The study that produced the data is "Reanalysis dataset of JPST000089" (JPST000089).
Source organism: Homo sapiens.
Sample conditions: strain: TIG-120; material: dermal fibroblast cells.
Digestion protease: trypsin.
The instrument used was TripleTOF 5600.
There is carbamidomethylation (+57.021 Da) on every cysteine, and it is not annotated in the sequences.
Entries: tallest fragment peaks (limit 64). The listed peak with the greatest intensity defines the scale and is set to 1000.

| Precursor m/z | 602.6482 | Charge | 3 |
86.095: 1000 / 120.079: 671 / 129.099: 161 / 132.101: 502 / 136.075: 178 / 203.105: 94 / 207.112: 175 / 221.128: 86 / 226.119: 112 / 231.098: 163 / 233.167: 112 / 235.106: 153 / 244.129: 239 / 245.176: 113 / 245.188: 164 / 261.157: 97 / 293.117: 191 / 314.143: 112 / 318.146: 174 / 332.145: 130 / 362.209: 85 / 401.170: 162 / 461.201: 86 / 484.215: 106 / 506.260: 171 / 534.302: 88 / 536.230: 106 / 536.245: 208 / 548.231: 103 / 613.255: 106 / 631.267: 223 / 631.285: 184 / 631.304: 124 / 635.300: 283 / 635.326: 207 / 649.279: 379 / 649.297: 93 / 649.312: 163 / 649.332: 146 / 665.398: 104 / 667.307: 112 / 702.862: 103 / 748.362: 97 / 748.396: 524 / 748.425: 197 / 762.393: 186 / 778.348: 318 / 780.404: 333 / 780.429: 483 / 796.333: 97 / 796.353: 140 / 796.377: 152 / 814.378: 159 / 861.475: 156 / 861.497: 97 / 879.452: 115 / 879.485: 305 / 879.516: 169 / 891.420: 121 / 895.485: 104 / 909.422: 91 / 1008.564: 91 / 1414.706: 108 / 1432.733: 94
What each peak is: {"y1": 132.10, "y2": 245.19, "y5": 665.40, "y6": 780.40, "y7": 879.49, "b2": 235.11, "b6": 667.31, "b7": 814.38, "b11²⁺": 635.33, "b12": 1432.73, "y6-H2O": 762.39, "y7-H2O": 861.48, "b3-H2O": 318.15, "b5-H2O": 548.23, "b6-H2O": 649.28, "b7-H2O": 796.35, "b8-H2O": 909.42, "b12-H2O": 1414.71, "a2": 207.11, "int TT": 203.11, "int TE": 231.10, "int DK": 244.13, "int YE": 293.12, "int TET": 332.15, "int TFL": 362.21, "int VDKY": 506.26, "imm L/I": 86.10, "imm F": 120.08, "imm Y": 136.08}
First choice: FSTETTFLVDKYEIL (confident, 99%)
Modified residues: none
Formula: C85H128N16O27
Theoretical neutral mass: 1804.9135 Da
Error: +5.1 ppm
Explained intensity: 54%
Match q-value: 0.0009
From protein: Coatomer subunit delta (ARCN1, P48444)
Location: 497-511